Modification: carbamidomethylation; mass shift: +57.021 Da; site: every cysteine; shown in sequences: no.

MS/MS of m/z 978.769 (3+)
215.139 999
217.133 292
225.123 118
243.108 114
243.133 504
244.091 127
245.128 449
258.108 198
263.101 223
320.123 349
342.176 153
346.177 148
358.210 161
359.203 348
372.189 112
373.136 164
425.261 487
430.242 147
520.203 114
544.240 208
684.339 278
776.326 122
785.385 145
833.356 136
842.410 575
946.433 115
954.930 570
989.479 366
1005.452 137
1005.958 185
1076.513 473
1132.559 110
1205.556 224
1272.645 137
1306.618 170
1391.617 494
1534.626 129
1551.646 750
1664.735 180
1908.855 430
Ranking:
  ELFDGAEYTPFICGEESFGTGSDHIR - almost certain
Calculated mass: 2933.2814 Da
Explained intensity: 86%
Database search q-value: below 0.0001
Protein: UDP-Glucose-Pyrophosphorylase/Phosphoglucomutase (UGP/PGM, B7GE51)
Protein positions: 857-882
Measured neutral mass: 2933.285 Da
Explained peaks: 215.139 a2; 1551.646 y14; 842.410 y8; 954.930 y17^2+; 243.133 b2; 1391.617 y13; 425.261 y3; 1076.513 y10; 245.128 int(PF); 1908.855 y17; 989.479 y9; 320.123 int(FDG); 217.133 int(PF-CO); 684.339 y6; 1205.556 y11; 263.101 int(FD); 544.240 b5-H2O; 258.108 int(GAE); 1005.958 y18^2+ 13C; 1664.735 y15; 373.136 int(DGAE); 358.210 int(PFI); 346.177 int(TPF); 785.385 y7; 1005.452 y18^2+; 1534.626 y14-NH3; 244.091 int(DGA); 776.326 y14^2+; 225.123 b2-H2O; 372.189 b3-H2O

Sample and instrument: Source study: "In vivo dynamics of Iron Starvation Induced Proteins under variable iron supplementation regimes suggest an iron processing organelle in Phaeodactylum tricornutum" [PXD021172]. The sample analysed here came from Phaeodactylum tricornutum. Conditions of this sample: material: cells. The protein sample was treated with trypsin for digestion. The mass spectrometer was Q Exactive Plus.